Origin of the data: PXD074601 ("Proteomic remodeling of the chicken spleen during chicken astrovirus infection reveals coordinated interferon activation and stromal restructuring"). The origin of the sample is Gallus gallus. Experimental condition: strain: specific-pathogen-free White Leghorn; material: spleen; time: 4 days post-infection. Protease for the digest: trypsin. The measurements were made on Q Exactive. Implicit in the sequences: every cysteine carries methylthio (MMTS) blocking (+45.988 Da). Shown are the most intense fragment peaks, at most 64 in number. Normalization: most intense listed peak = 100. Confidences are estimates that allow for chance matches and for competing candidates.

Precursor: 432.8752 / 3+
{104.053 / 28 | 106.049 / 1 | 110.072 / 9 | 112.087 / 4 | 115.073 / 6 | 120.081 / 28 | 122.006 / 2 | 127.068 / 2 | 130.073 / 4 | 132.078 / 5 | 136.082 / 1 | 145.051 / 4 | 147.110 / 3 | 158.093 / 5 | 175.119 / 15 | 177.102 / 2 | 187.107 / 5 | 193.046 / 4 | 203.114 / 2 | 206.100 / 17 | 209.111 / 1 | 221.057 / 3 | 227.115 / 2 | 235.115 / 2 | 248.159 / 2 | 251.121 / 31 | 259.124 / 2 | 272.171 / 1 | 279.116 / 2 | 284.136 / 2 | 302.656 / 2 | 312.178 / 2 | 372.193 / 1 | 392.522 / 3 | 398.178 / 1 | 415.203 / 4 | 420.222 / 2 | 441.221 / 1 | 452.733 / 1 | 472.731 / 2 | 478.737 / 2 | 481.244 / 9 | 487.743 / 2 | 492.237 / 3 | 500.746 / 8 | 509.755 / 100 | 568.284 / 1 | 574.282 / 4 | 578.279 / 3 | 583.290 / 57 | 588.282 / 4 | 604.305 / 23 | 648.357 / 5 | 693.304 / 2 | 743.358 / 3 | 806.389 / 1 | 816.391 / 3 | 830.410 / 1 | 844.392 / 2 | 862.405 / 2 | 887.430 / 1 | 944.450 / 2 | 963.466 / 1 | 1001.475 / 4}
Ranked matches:
1) MFGGGSRPSSGTR - high
Modifications: none | Molecular formula: C52H85N19O18S | Monoisotopic mass: 1295.6041 Da | Intensity explained: 72% | Backbone bonds with an ion: 7 of 12 | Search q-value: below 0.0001 | Protein match: Vimentin (VIM, P09654) | Protein positions: 14-26 | Organism: Gallus gallus | Precursor neutral mass: 1295.604 Da
Matched peaks: y1 (175.119), y4 (420.222), y6 (604.305), y6^2 (302.656), y9^2 (452.733), y10^2 (481.244), y11^2 (509.755), y12^2 (583.290), b2 (279.116), y1-NH3 (158.093), y2-NH3^2 (130.073), y7-NH3^2 (372.193), y8-NH3 (830.410), y9-NH3 (887.430), y10-NH3 (944.450), y10-NH3^2 (472.731), y11-NH3 (1001.475), y11-H2O^2 (500.746), y12-H2O^2 (574.282), a2 (251.121), immonium M (104.053), immonium R-NH3 (112.087), immonium F (120.081)